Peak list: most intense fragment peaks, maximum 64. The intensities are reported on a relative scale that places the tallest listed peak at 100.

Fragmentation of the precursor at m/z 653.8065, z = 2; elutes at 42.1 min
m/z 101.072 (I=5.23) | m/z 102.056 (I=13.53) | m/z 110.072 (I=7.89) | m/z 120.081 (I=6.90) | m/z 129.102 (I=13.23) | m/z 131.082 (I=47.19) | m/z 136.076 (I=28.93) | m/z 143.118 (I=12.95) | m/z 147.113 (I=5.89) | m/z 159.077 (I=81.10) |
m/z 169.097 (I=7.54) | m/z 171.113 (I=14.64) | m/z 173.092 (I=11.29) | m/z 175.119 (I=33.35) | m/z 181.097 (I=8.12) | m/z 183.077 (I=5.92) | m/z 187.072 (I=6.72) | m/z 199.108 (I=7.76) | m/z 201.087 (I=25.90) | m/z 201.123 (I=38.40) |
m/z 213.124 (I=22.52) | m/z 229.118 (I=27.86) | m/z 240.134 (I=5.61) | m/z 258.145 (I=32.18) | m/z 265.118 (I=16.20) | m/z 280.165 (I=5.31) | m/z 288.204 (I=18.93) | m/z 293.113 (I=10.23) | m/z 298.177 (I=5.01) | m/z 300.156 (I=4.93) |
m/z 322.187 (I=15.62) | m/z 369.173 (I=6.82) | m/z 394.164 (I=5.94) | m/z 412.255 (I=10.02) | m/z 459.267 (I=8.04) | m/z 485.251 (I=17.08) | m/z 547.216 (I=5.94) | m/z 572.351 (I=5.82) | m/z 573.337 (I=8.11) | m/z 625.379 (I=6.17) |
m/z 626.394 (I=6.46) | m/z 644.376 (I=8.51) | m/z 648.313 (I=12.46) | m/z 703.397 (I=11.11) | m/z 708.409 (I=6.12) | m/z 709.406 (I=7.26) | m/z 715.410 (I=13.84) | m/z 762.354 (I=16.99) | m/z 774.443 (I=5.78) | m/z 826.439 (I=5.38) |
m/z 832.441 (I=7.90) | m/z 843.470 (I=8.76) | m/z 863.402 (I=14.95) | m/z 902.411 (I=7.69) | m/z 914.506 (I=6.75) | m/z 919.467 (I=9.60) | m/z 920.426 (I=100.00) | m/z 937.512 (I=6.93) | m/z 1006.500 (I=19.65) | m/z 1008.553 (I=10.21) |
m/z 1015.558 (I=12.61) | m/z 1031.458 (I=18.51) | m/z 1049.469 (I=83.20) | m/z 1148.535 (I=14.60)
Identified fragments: 175.119 = y1, 322.187 = y2, 485.251 = y3, 648.313 = y4, 762.354 = y5, 863.402 = y6, 920.426 = y7, 1049.469 = y8, 1148.535 = y9, 159.077 = b2, 258.145 = b3, 902.411 = y7-H2O, 1031.458 = y8-H2O, 240.134 = b3-H2O, 369.173 = b4-H2O, 131.082 = a2, 143.118 = AV-CO internal, 171.113 = AV internal, 187.072 = EG internal, 201.123 = VE-CO internal, 229.118 = VE internal, 102.056 = immonium E, 120.081 = immonium F, 136.076 = immonium Y
Leading candidate: SAVEGTNYYFR (99%)
Chemical formula: C59H83N15O19
Error: -0.4 ppm
Backbone bonds with an ion: 9 of 10
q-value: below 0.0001
Source protein: Glutamate dehydrogenase (gdhA, Q1D013)
Taxon: Myxococcus xanthus
Measured neutral mass: 1305.598 Da
Order not fixed by the main ion series: S1-A2
Further peaks fit a co-eluting peptide: EAVSSEMLAVNR (2+, m/z 653.33): 201.087 = b2, 300.156 = b3, 459.267 = y4, 572.351 = y5, 919.467 = y8, 1006.500 = y9

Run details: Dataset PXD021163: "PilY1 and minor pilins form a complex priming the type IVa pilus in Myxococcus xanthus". The material is from Myxococcus xanthus DK 1622. Sample conditions: strain: DK1622 derivative. Digestion enzyme: trypsin. Instrument | Q Exactive.